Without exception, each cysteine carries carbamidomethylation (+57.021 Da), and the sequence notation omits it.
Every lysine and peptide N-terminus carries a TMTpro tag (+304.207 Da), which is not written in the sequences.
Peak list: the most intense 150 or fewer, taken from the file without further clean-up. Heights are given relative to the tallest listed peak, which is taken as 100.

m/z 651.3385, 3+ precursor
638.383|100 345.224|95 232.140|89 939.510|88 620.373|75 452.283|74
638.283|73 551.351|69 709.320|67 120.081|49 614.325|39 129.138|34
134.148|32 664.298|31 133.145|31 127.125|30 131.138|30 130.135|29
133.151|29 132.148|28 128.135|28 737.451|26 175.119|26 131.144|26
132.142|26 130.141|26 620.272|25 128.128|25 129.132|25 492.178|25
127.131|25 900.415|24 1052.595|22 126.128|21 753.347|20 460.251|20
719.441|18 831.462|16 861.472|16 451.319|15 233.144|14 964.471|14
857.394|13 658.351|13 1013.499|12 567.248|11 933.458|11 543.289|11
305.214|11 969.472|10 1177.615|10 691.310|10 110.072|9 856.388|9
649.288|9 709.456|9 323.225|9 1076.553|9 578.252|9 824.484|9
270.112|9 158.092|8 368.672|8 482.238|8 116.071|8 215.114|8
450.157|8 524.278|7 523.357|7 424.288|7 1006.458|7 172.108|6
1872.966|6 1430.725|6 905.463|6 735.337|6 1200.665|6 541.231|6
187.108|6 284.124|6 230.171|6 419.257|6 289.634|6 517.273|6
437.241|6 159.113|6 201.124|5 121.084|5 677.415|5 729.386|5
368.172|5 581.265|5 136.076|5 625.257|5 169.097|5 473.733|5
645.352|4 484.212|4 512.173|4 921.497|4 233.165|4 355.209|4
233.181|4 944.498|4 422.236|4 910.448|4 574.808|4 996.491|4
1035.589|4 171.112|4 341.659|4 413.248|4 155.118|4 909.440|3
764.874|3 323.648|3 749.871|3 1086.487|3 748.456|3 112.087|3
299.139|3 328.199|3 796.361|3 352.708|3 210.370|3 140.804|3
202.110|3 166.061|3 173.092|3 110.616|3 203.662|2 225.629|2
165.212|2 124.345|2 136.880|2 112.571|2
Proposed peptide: FVSVSDLFAPTDLGR + an aluminium ion in place of three protons (+23.958 Da) (site open) [fairly confident]
Source protein: Rab GDP dissociation inhibitor (GDI2, A0A9F3QTF2)
Assignments: 112.087: imm R-NH3; 120.081: imm F; 121.084: imm F M+1; 126.128: tag reporter; 127.125: tag reporter; 127.131: tag reporter; 128.128: tag reporter; 128.135: tag reporter; 129.132: tag reporter; 129.138: tag reporter; 130.135: tag reporter; 130.141: tag reporter; 131.138: tag reporter; 131.144: tag reporter; 132.142: tag reporter; 132.148: tag reporter; 133.145: tag reporter; 133.151: tag reporter; 134.148: tag reporter; 158.092: y_1-NH3; 159.113: internal VS-CO; 169.097: internal AP; 171.112: internal LG; 175.119: y_1; 187.108: internal VS; 215.114: y_2-NH3; 232.140: y_2; 233.144: y_2 M+1; 284.124: y_5-H2O^2+; 305.214: cleaved tag; 328.199: y_3-NH3; 341.659: y_6^2+; 345.224: y_3; 368.172: y_7-H2O^2+; 424.288: a_1; 452.283: b_1; 484.212: y_4; 523.357: a_2; 551.351: b_2; 567.248: y_5-H2O; 620.373: b_3-H2O; 638.383: b_3; 664.298: y_6-H2O; 709.456: a_4; 719.441: b_4-H2O; 735.337: y_7-H2O; 737.451: b_4; 753.347: y_7; 824.484: b_5; 900.415: y_8; 921.497: b_6-H2O; 939.510: b_6; 1013.499: y_9; 1052.595: b_7

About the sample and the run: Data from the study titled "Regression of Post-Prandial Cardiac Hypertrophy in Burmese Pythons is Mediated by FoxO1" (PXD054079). The sample comes from Python bivittatus. Ventricle lysed in SDS buffer, reduced/alkylated, SP3 digestion with Lys-C/trypsin, TMTpro 16-plex labelling, high-pH reversed-phase fractionation into 12 fractions, nano C18 LC on Q Exactive HF-X, HCD MS2 data-dependent top-15. The sample: material: heart ventricle tissue; mixed: pooled feeding timepoints (TMT multiplex). Digest: trypsin. These spectra were measured on Q Exactive HF-X. The software merged each recognised isotope cluster into one peak at charge 1.